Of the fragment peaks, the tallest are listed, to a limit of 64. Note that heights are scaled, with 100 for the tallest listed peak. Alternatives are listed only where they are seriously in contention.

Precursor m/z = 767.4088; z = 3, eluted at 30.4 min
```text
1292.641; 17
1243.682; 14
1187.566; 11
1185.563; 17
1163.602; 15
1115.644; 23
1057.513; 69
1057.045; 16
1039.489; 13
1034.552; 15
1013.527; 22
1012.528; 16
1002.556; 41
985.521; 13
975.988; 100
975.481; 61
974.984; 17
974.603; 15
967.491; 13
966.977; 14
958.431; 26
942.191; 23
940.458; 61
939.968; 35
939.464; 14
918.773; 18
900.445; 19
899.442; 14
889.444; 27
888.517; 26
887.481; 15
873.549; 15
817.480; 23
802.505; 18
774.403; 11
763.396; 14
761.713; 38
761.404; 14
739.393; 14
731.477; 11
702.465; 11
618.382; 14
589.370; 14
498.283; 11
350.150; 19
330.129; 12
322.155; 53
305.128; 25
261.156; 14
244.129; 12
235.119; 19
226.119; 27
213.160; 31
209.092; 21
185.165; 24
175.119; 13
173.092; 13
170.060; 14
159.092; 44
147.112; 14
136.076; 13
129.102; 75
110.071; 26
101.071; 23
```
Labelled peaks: 101.071 = imm(Q); 129.102 = y1-H2O; 147.112 = y1; 173.092 = a2; 244.129 = y2-NH3; 261.156 = y2; 330.129 = b3; 589.370 = y5; 761.404 = precursor-H2O^3+; 817.480 = y7; 888.517 = y8; 958.431 = b8; 985.521 = y9-NH3; 1002.556 = y9; 1039.489 = b9-H2O; 1057.513 = b9; 1115.644 = y10; 1185.563 = b10
Putative peptide: EAELKEEEVQLNADLSKINK, very strong, 99%
Elemental formula: C98H166N26O37 | Theoretical neutral mass: 2299.1907 Da | Cleavages seen: 10 of 19 | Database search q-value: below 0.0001 | Protein's organism: Akkermansia muciniphila | Residues the ladder does not order: E1-E3, L4-E8, D14-L15, S16-I18
Likely also present: DKEEFLDVADNLK, 2+, precursor 768.39. Ions: 774.403 = y7; 887.481 = y8; 1034.552 = y9; 1163.602 = y10; 1292.641 = y11

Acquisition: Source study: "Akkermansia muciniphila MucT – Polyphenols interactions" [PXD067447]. Biological source: Akkermansia muciniphila ATCC BAA-835. Sample conditions: strain: MucT (ATCC BAA-835); material: cells; medium: basal medium; treatment: vehicle control; time: 12 h. Proteolytic enzyme: trypsin. These are HCD spectra acquired on Orbitrap Exploris 480.